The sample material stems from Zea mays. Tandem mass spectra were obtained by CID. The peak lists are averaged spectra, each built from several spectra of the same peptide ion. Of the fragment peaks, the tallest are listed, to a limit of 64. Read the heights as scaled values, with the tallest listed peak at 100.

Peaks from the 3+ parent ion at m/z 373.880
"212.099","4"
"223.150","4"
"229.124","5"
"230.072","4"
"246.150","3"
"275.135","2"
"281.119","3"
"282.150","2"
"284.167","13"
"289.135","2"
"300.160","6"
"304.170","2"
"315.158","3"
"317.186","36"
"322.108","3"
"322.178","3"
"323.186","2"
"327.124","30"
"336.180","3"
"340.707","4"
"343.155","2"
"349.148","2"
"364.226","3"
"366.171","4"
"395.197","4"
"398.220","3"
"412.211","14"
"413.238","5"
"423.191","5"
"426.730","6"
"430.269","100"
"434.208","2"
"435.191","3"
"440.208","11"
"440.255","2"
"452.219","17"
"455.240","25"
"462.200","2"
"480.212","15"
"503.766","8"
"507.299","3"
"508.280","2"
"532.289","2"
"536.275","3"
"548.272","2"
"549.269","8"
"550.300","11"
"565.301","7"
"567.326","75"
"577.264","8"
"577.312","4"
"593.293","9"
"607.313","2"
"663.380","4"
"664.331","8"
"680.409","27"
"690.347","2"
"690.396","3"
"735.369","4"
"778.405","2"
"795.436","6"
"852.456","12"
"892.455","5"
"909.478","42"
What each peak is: PGG internal at 212.099, y2-NH3 at 229.124, GGD internal at 230.072, y2 at 246.150, y5²⁺ at 284.167, y3-NH3 at 300.160, y3 at 317.186, HLA internal at 322.178, PGGD internal at 327.124, y10³⁺ at 336.180, y6²⁺ at 340.707, GGDL internal at 343.155, LHL internal at 364.226, DLH internal at 366.171, y7²⁺ at 398.220, a5 at 412.211, GDLH internal at 423.191, y8²⁺ at 426.730, y4 at 430.269, b5 at 440.208, y9²⁺ at 455.240, y10²⁺ at 503.766, y5-NH3 at 550.300, y5 at 567.326, PGGDLH internal at 577.264, y6-NH3 at 663.380, y6 at 680.409, b7 at 690.347, y7-NH3 at 778.405, y7 at 795.436, y8 at 852.456, y9-NH3 at 892.455, y9 at 909.478
Best candidate: LPGGDLHLAAR
Probability: 99%
Alternative assignments: none in contention
Theoretical neutral mass: 1118.6196 Da
Cleavages seen: 9 of 10
Stretches of unproven order: A10-R11